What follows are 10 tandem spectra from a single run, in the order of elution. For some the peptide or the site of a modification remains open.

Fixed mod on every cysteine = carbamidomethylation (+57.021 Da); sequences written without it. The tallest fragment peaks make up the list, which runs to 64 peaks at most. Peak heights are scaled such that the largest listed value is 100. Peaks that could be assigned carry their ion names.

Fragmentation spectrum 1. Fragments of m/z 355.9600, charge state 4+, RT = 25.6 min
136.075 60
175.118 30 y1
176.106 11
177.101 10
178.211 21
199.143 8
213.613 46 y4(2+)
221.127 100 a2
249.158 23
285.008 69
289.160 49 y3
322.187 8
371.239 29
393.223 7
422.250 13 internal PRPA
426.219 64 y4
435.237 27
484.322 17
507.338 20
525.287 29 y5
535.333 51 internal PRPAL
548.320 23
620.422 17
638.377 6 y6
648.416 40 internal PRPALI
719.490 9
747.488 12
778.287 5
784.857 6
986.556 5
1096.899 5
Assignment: TFPRPALIVHGGR (confidence 0.90)
Elemental formula: C65H105N21O15
Intensity explained: 52%
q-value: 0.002
Protein: Alpha/beta hydrolase fold protein (bphD, I7FBN9)
Species: Mycolicibacterium smegmatis

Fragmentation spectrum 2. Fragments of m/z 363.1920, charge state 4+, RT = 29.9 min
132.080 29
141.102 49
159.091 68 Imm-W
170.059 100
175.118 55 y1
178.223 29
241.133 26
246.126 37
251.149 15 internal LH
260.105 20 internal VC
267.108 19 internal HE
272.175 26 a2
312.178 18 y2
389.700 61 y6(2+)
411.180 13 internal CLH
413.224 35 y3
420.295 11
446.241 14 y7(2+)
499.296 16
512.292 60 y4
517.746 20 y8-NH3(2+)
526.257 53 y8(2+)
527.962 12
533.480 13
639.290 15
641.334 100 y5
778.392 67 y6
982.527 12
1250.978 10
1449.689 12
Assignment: LWVCLHEVTHR (confidence 0.99)
Elemental formula: C65H100N20O16S
Intensity explained: 63%
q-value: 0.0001
Protein: Hydrolase (MSMEG_6112, A0R595)
Species: Mycolicibacterium smegmatis

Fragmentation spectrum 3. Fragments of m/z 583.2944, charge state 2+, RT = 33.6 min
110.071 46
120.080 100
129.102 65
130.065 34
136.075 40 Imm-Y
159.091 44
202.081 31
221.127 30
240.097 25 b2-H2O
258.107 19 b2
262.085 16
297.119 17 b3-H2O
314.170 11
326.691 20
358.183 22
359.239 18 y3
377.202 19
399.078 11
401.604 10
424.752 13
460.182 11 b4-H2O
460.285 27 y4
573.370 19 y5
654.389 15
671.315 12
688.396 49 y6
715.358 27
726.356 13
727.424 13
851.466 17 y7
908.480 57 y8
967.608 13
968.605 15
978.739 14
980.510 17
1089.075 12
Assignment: EQGYDITAIR (confidence 0.99)
Elemental formula: C50H80N14O18
Intensity explained: 32%
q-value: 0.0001
Protein: Monooxygenase (MSMEG_1980, A0QTV6)
Species: Mycolicibacterium smegmatis

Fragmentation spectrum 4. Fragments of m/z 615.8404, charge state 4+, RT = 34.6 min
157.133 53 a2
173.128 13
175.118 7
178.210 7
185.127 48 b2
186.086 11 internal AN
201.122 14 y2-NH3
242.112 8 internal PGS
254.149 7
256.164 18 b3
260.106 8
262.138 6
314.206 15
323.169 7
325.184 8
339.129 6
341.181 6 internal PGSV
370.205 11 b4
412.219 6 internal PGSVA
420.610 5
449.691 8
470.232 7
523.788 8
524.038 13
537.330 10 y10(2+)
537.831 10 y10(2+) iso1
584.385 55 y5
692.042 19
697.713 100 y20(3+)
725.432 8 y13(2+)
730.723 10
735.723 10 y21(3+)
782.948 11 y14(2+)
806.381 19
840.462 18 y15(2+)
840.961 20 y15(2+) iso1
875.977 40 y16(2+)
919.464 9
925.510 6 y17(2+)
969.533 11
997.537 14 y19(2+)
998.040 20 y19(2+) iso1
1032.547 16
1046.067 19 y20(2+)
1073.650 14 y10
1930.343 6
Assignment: ALANPGSVADDFTKPGHVVPLRAK (confidence 0.90)
Elemental formula: C110H178N32O32
Intensity explained: 71%
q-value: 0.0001
Protein: Riboflavin biosynthesis protein RibBA (ribAB, I7GAE8)
Species: Mycolicibacterium smegmatis

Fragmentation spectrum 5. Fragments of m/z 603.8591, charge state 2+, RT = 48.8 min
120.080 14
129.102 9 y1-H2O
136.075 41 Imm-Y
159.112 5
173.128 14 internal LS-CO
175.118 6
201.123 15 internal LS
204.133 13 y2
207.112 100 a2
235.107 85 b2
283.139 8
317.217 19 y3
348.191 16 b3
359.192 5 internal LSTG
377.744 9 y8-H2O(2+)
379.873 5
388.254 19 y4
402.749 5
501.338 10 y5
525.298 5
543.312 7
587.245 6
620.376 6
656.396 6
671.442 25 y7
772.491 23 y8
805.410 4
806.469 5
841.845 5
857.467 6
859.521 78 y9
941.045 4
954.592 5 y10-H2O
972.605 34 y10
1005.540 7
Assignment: AYLSTGLIALGK (confidence 0.99)
Elemental formula: C56H95N13O16
Intensity explained: 83%
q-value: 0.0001
Protein: amidase (amiC, I7FBP3)
Species: Mycolicibacterium smegmatis

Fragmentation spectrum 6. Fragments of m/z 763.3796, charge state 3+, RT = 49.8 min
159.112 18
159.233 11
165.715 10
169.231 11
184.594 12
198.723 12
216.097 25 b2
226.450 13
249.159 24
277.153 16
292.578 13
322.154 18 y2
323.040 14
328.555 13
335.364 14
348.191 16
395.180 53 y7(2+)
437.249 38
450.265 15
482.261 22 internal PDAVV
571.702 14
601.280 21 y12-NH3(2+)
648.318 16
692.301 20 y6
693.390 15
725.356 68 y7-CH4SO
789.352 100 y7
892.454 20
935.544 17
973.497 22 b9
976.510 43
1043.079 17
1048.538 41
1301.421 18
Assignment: SQYPDAVVLPGATSLPPASDM[Oxidation]R (confidence 0.60)

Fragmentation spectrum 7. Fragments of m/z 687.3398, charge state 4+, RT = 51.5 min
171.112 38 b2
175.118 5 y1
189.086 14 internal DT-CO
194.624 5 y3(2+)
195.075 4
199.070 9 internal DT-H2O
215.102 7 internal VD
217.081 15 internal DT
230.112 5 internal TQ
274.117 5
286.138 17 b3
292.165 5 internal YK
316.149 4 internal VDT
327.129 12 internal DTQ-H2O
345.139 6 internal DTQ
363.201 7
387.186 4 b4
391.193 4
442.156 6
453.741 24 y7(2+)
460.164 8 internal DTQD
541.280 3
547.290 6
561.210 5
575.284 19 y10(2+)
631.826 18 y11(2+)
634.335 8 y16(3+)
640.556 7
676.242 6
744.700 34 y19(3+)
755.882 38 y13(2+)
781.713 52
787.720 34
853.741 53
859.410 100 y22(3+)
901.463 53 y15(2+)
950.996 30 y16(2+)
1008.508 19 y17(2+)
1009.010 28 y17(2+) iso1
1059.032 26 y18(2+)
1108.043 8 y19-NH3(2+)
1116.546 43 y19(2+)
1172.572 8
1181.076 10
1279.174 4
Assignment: AVDTQDTDVYKTFIGADFIEEGRR (confidence 0.99)
Elemental formula: C120H184N32O42
Intensity explained: 74%
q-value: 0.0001

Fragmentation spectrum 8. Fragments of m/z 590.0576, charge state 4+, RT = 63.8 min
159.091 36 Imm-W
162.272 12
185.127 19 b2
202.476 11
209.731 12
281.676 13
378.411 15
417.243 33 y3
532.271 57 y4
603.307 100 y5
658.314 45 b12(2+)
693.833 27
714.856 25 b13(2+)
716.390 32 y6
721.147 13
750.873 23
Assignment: LAWETSAAERAELAAALADIER (confidence 0.90)
Elemental formula: C102H165N29O35
Intensity explained: 73%
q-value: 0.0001
Protein: Hexapeptide transferase family protein (MSMEI_1024, I7FB24)
Species: Mycolicibacterium smegmatis

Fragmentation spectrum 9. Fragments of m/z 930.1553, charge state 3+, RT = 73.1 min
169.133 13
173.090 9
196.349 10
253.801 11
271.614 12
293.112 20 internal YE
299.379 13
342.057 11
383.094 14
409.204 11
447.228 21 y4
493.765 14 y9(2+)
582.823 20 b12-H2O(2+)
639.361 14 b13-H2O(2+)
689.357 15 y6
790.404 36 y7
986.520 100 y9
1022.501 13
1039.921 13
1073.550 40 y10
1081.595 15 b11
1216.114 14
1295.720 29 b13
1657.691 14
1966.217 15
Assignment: GLADAVERLGVTIYEQSPVTEISQGR (confidence 0.90)
Elemental formula: C120H198N34O42
Intensity explained: 65%
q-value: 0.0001

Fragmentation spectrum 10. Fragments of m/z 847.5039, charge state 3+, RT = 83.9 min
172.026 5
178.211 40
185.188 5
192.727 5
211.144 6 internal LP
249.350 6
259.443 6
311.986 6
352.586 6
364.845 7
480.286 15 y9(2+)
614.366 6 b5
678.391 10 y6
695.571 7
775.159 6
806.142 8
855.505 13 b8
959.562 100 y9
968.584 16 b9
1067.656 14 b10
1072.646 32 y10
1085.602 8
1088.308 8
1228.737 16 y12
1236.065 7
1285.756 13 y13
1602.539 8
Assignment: KLWSVALGLVTSGGVLPALYLVAGR (confidence 0.90)
Elemental formula: C120H198N30O30
Intensity explained: 64%
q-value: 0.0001
Protein: DUF5652 domain-containing protein (MSMEI_1160, I7G386)
Species: Mycolicibacterium smegmatis

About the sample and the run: The sample under study is from Mycolicibacterium smegmatis. Sample conditions: material: cells; genotype: ApeB-FLAG; treatment: anhydrotetracycline induction; dose: 10 ng/mL anhydrotetracycline; time: stationary phase (24 h); medium: Middlebrook 7H9 with 0.2% glycerol and 0.05% Tween 80; extract: anti-FLAG immunoprecipitation eluate. Proteins were digested with trypsin. Note that the data were acquired on Orbitrap Fusion Lumos with HCD fragmentation.